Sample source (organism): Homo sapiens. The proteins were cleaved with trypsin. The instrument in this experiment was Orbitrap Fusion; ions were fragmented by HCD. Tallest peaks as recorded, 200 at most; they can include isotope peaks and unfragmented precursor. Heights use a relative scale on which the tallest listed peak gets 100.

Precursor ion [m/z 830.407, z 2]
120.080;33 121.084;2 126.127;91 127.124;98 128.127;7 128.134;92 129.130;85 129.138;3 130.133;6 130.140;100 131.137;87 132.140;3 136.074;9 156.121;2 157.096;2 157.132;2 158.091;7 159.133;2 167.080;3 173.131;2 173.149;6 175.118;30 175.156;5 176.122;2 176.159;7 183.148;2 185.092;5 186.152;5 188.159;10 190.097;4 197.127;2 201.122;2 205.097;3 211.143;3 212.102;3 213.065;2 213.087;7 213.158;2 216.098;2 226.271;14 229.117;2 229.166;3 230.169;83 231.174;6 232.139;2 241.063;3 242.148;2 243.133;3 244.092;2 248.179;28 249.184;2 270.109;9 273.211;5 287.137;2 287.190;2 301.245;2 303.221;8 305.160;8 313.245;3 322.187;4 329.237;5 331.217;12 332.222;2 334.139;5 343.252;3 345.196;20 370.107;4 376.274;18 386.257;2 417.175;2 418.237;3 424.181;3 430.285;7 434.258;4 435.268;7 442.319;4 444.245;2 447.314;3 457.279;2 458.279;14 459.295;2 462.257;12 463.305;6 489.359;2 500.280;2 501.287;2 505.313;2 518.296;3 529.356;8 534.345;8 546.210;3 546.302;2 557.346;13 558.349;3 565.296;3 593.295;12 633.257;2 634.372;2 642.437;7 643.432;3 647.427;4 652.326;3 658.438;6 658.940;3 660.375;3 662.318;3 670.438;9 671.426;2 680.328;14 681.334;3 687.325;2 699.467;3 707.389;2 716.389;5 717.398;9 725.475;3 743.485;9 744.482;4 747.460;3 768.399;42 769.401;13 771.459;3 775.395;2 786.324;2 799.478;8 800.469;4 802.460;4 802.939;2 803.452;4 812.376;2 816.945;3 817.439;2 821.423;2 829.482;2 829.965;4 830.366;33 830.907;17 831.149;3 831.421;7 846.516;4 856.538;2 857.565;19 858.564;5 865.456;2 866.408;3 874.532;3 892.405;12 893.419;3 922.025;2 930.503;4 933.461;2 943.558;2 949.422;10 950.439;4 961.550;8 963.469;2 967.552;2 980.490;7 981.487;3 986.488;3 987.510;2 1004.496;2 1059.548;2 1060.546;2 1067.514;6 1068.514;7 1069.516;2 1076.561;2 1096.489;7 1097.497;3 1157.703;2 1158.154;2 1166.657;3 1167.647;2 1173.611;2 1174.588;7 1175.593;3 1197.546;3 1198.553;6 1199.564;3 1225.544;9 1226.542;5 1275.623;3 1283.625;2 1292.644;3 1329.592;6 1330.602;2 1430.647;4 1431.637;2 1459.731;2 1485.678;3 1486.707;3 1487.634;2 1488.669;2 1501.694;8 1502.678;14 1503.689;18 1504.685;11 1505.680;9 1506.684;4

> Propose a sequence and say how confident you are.
[TMT6plex]-TMMSPDGFEIFR (99%)

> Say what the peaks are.
imm(F) (120.08); imm(F)+i (121.08); tag reporter (126.13); tag reporter (127.12); tag reporter (128.13); tag reporter (128.13); tag reporter (129.13); tag reporter (129.14); tag reporter (130.13); tag reporter (130.14); tag reporter (131.14); tag reporter+i (132.14); y1-NH3 (158.09); y1 (175.12); y1+i (176.12); cleaved tag (230.17); cleaved tag+i (231.17); int. PDG (270.11); a1 (303.22); y2-NH3 (305.16); y2 (322.19); b1 (331.22); b1+i (332.22); int. GFE (334.14); int. PDGF (417.18); y3-NH3 (418.24); a2 (434.26); y3 (435.27); b2-H2O (444.25); b2 (462.26); y4-H2O (546.30); a3 (565.30); b3 (593.30); b4-H2O (662.32); b4 (680.33); b4+i (681.33); y6 (768.40); y6+i (769.40); y7-NH3 (866.41); b6 (892.41); b7 (949.42); y8 (980.49); y8+i (981.49); y9 (1067.51); y9+i (1068.51); y9+2i (1069.52); b8 (1096.49); b8+i (1097.50); a9 (1197.55); y10 (1198.55); y10+i (1199.56); b9 (1225.54); b9+i (1226.54); y11 (1329.59); y11+i (1330.60); b11 (1485.68)

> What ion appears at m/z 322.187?
At m/z 322.187: y2, corresponding to the last 2 residues (FR), charge 1+.

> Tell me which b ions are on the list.
b1, b2, b3, b4, b6, b7, b8, b9 and b11.

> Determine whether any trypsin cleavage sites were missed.
None present.